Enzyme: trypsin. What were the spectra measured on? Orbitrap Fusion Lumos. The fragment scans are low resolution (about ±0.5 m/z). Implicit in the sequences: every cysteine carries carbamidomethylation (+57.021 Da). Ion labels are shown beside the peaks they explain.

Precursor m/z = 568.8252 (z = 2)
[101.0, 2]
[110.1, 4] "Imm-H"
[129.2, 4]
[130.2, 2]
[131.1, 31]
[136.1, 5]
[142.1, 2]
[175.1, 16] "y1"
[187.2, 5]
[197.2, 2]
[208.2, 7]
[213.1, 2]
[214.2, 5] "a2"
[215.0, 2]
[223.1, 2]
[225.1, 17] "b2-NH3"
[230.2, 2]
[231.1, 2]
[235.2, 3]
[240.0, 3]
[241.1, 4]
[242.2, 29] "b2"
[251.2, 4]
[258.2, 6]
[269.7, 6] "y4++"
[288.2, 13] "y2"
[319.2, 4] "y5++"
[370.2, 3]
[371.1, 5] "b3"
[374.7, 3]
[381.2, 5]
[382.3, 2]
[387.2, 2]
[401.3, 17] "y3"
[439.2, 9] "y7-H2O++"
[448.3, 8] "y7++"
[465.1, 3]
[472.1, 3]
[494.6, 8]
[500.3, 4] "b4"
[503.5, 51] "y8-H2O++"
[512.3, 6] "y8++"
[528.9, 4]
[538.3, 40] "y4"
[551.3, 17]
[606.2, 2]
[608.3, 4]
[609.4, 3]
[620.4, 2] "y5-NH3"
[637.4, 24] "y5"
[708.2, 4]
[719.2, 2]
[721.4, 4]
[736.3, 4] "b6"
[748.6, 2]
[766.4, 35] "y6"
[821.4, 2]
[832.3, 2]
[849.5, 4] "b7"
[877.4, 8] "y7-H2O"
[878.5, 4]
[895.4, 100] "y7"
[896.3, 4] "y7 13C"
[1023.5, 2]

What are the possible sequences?
LQEEVHLLR
Match confidence: very high, 99%

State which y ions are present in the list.
y1, y2, y3, y4, y5, y6, y7 and y8.

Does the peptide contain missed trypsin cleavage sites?
No, none.